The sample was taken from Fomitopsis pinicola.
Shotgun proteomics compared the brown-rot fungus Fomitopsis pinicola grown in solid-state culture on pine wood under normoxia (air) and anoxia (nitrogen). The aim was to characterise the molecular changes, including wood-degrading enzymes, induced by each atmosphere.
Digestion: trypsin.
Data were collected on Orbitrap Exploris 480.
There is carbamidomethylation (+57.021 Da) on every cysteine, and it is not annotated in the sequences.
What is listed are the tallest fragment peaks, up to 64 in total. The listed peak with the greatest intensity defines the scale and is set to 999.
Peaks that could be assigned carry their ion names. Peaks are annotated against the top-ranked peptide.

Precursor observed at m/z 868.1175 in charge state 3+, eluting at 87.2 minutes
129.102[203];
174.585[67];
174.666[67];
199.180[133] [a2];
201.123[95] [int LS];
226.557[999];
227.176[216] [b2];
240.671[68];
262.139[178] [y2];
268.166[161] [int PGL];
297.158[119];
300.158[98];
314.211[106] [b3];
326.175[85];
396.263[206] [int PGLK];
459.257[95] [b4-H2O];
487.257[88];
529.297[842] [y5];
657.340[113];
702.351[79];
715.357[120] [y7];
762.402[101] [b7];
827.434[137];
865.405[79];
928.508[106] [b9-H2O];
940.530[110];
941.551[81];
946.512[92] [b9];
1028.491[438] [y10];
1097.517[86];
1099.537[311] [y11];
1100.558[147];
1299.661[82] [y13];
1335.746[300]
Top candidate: LLSYLGDLAVNGSSIAGQQGEPGLKD - 0.90
Modifications: none | Calculated monoisotopic mass: 2601.3286 Da | Precursor error: +0.8 ppm | Cleavages seen: 10 of 25 | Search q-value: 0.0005 | Neutral mass: 2601.331 Da